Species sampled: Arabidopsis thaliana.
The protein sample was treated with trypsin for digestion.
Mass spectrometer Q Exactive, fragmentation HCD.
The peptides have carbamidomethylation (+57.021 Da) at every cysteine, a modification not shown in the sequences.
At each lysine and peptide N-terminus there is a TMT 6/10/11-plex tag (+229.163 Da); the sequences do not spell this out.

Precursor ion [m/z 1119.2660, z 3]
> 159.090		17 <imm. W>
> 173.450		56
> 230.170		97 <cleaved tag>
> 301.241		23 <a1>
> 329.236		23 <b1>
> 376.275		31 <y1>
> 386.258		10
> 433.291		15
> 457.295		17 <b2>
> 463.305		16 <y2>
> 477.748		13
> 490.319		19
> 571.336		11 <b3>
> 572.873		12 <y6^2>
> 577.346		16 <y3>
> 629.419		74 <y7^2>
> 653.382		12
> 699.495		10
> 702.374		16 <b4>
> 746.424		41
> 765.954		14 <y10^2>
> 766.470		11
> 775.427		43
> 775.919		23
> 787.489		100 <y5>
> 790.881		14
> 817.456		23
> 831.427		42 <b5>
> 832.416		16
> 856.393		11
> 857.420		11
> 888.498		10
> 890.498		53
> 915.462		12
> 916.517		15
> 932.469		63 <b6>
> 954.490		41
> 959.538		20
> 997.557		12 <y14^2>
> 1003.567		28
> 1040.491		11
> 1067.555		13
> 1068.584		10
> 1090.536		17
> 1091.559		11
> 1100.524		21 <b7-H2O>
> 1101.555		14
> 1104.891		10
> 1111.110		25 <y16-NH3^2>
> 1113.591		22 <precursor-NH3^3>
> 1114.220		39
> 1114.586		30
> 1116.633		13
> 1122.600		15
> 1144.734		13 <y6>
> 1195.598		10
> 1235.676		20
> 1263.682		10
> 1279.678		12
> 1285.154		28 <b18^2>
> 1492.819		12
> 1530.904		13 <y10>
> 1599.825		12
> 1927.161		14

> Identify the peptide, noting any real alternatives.
VQNMETWPFYNSVTGDIKPLNSK
Estimated probability: 99%

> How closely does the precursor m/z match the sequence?
Against the calculated m/z of 1119.2703, the error is -3.8 ppm.

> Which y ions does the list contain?
y1, y2, y3, y5, y6, y7, y10 and y14.

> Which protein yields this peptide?
Probable plastid-lipid-associated protein 4, chloroplastic (PAP4, Q9LU85), residues 160 to 182; it is shared, with other genes numbering 3.